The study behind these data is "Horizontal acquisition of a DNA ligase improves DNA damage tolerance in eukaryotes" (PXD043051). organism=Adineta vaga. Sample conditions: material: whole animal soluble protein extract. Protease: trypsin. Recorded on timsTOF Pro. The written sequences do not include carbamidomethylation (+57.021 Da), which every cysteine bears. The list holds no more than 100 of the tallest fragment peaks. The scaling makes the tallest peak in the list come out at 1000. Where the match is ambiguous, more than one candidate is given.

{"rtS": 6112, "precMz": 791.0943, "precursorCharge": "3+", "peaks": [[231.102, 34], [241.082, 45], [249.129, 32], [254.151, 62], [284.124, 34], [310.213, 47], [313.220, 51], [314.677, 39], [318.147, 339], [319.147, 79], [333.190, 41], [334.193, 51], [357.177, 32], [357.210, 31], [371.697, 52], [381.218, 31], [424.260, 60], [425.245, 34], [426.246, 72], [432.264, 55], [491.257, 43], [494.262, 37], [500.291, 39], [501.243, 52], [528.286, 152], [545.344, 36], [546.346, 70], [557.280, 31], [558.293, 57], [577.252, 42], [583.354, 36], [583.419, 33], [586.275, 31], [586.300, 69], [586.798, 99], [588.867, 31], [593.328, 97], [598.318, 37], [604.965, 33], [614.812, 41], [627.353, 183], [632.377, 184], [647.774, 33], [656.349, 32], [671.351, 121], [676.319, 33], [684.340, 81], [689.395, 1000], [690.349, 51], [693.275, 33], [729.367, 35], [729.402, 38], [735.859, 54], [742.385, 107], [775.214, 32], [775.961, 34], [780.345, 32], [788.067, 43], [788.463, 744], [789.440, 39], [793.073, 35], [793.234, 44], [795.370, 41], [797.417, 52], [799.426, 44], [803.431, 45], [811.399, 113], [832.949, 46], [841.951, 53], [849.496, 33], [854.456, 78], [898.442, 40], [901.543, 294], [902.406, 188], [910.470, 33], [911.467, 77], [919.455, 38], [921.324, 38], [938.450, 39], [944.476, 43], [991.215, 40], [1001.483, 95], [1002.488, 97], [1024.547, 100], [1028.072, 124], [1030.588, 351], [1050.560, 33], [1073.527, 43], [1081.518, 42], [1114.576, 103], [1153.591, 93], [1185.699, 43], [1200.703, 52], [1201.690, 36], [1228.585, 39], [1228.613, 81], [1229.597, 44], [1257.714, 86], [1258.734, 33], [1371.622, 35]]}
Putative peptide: M(ox)AVPIVDCVLGGIELVGSIVGTR (confidence 75%); or MSVPIVDCVLGGIELVGSIVGTR (confidence 15%)
More than one peptide fits the precursor and some of the fragments.
What each peak is (best match): {"b3-CH4SO": 254.151, "int(VPI)": 310.213, "b3": 318.147, "y3": 333.190, "int(GGIE)": 357.177, "y4": 432.264, "a5": 500.291, "b5": 528.286, "y5": 545.344, "b6": 627.353, "y6": 632.377, "int(PIVDCV)": 684.340, "y7": 689.395, "b7": 742.385, "y8": 788.463, "y9": 901.543, "b8": 902.406, "b9": 1001.483, "b9 13C": 1002.488, "y10": 1030.588, "b10": 1114.576, "b11-H2O": 1153.591, "y12": 1200.703, "b12": 1228.613, "y13": 1257.714}